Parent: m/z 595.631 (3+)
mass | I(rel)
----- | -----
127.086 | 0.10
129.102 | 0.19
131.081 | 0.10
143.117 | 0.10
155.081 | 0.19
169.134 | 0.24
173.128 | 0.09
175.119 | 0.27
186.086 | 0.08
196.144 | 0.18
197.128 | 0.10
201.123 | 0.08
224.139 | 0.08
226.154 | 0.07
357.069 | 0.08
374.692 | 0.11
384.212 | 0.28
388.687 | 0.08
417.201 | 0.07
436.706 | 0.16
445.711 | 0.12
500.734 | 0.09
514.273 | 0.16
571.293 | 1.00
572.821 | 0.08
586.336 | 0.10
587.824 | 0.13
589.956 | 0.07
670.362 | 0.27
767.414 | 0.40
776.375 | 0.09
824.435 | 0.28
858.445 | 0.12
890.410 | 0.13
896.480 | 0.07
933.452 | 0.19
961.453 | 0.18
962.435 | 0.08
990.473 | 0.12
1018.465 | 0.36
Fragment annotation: 175.119 = y1 +R; 514.273 = y5; 571.293 = y6 +G; 670.362 = y7 +V; 767.414 = y8 +P; 384.212 = y8++; 824.435 = y9 +G; 388.687 = b6++; 417.201 = b7++ +G; 890.410 = b8 +G; 445.711 = b8++; 961.453 = b9 +A; 1018.465 = b10 +G; 436.706 = b8-H2O++; 500.734 = b10-H2O++; 131.081 = a1; 933.452 = a9; 990.473 = a10; 589.956 = p-NH3+++; 127.086 = int(GP-CO); 155.081 = int(GP); 169.134 = int(PV-CO); 186.086 = int(GQ); 197.128 = int(PV)
Match: (+57.02)-TERFGQGGAGPVGGQGPR [low, 50%]; or TE(+57.02)RFGQGGAGPVGGQGPR [very low, 15%]

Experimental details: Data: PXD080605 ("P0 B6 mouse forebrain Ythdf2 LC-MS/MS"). The material is from Mus musculus. Sample details: strain: C57BL/6; material: forebrain; time: postnatal day 0; genotype: Mettl14 conditional knockout (Nestin-Cre); treatment: Ythdf2 antibody pull-down; extract: co-immunoprecipitation, in-gel digest. The proteins underwent trypsin digestion. How were the spectra acquired? On Q Exactive Plus, using HCD.